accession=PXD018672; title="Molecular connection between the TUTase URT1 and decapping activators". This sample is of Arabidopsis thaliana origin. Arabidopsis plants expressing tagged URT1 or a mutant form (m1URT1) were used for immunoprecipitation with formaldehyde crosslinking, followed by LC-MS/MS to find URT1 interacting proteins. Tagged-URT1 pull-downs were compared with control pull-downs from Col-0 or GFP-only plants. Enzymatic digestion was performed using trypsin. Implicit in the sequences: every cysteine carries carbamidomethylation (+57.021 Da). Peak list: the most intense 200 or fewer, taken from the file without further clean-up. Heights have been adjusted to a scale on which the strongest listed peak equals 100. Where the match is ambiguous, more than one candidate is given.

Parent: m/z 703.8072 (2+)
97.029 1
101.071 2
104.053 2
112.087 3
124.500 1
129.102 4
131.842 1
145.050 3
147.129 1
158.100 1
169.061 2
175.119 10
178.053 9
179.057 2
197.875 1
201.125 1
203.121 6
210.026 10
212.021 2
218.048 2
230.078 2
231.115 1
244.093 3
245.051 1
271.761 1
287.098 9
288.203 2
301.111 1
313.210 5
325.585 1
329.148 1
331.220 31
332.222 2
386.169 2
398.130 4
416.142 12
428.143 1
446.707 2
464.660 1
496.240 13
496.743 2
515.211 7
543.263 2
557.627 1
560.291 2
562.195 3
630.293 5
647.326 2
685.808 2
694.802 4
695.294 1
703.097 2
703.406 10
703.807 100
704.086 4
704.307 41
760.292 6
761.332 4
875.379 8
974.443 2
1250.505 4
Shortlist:
#1 (ac)-SGGGDVNMSGGDRR: secure, 99%
PTMs: acetylation on the N-terminus
Elemental formula: C52H87N21O23S
Precursor error: -0.4 ppm
Cleavages seen: 8 of 13
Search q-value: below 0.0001
Residues whose order the peaks leave open: S1-G3, N7-M8, G10-D12
Annotated peaks: 175.119 (y1 +R), 331.220 (y2 +R), 560.291 (y5 +GGD), 647.326 (y6 +S), 446.707 (y8^2+ +NM), 496.240 (y9^2+ +V), 244.093 (b3 +(ac)-SGG), 301.111 (b4 +G), 416.142 (b5 +D), 515.211 (b6 +V), 760.292 (b8 +NM), 313.210 (y2-18), 543.263 (y5-17), 630.293 (y6-17), 761.332 (y7-17), 875.379 (y8-17), 974.443 (y9-17), 169.061 (b2-18), 398.130 (b5-18), 694.802 (precursor-18^2+), 695.294 (precursor-17^2+), 703.807 (precursor^2+), 230.078 (internal GGD), 287.098 (internal GGGD), 329.148 (internal DVN), 386.169 (internal GDVN), 104.053 (immonium M), 112.087 (immonium R-17), 332.222 (y2 13C), 496.743 (y9^2+ 13C), 704.307 (precursor^2+ 13C)